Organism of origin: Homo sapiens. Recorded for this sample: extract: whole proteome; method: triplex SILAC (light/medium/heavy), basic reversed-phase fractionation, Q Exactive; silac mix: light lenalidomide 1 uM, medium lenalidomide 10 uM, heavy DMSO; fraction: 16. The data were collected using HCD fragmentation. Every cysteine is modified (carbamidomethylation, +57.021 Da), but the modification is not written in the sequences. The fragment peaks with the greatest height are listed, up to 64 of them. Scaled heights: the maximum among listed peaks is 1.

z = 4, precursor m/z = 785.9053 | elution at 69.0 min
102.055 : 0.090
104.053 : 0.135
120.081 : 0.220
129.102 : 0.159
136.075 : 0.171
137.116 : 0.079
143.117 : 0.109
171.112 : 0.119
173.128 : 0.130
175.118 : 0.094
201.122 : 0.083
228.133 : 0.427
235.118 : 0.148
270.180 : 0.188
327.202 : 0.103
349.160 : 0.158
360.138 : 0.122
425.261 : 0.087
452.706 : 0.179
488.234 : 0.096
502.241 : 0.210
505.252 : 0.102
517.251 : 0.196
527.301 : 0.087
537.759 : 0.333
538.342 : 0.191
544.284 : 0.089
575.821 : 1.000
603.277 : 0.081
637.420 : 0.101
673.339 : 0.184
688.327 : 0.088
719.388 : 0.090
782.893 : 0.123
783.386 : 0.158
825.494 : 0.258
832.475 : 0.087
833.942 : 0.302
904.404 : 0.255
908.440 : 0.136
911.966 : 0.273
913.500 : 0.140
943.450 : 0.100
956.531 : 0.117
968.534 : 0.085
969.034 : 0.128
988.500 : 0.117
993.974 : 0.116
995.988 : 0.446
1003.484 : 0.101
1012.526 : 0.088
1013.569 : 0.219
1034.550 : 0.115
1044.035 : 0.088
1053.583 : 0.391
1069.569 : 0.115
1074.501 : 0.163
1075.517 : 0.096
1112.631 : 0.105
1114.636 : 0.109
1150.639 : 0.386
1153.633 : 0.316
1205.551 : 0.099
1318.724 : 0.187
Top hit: M(ox)LKEEQEVAMLGVPHNPAPPMSTVIHIR (0.99)
PTMs: oxidation on M1; Elemental formula: C137H226N38O40S3; Theoretical neutral mass: 3139.5981 Da; Precursor error: -1.9 ppm; Intensity explained: 60%; Taxon: Homo sapiens; Neutral mass: 3139.592 Da
Fragment matches: 575.821 y10^2+, 995.988 b18^2+, 1053.583 y9, 1150.639 y10, 537.759 b9^2+, 833.942 y15^2+, 825.494 y7, 904.404 b7, 502.241 b8^2+, 517.251 int(PHNPA), 538.342 y4, 270.180 int(LGV), 1318.724 y12, 452.706 b7^2+, 1074.501 b9, 349.160 int(PHN), 235.118 int(PH), 104.053 Imm-M, 173.128 int(TV-CO), 969.034 y18^2+ isotope, 171.112 int(VA), 956.531 y8, 1069.569 y20^2+, 143.117 int(VA-CO), 1205.551 b10, 175.118 y1, 102.055 Imm-E, 688.327 b12^2+, 425.261 y3, 527.301 y9^2+, 968.534 y18^2+, 201.122 int(TV), 603.277 b10^2+